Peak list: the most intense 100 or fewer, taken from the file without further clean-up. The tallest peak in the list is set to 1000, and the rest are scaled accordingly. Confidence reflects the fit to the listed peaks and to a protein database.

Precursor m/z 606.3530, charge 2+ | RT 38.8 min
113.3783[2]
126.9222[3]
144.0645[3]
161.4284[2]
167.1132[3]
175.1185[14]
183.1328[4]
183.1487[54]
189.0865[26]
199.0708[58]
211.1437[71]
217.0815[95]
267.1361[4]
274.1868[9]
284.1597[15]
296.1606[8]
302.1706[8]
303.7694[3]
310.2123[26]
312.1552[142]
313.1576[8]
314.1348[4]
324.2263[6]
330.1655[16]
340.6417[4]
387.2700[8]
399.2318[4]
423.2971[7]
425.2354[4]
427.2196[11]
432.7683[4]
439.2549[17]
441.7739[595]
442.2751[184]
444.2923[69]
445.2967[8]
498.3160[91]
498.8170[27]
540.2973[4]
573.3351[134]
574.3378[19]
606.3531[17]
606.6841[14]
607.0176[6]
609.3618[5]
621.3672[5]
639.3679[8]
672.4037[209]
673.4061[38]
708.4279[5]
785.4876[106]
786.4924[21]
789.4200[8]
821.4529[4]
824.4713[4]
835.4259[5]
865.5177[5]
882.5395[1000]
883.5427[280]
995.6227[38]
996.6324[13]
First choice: DTLPLVEGLVR
How sure: 0.99
PTMs: none
Molecular formula: C54H94N14O17
Calculated mass: 1210.6921 Da
Share of listed intensity explained: 97%
Bond coverage: 9 of 10
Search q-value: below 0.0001
Source protein: N-acetylglucosaminyl-diphospho-decaprenol L-rhamnosyltransferase (wbbL1, A0A0D8FXU0)
Neutral mass: 1210.691 Da
Residues whose order the peaks leave open: D1-T2
Peak annotations: 882.54 y8, 441.77 y8^2, 883.54 y8 M+1, 672.40 y6, 442.28 y8^2 M+1, 312.16 b3-H2O, 573.34 y5, 785.49 y7, 217.08 b2, 498.32 y9^2, 211.14 internal LP, 444.29 y4, 199.07 b2-H2O, 183.15 internal LP-CO, 673.41 y6 M+1, 995.62 y9, 498.82 y9^2 M+1, 189.09 a2, 310.21 internal PLV, 786.49 y7 M+1, 574.34 y5 M+1, 439.25 internal PLVE, 606.35 parent^2, 330.17 b3, 175.12 y1, 996.63 y9 M+1, 427.22 b4, 274.19 y2, 639.37 b6, 313.16 b3-H2O M+1, 302.17 a3, 445.30 y4 M+1, 387.27 y3, 423.30 internal LPLV, 324.23 internal LPL, 865.52 y8-NH3, 609.36 internal PLVEGL, 432.77 y8-H2O^2, 540.30 b5

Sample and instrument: Species sampled: Ferrimicrobium acidiphilum DSM 19497. Sample details: strain: DSM 19497; material: cells. Proteolysis was carried out with trypsin. These are HCD spectra acquired on Orbitrap Fusion.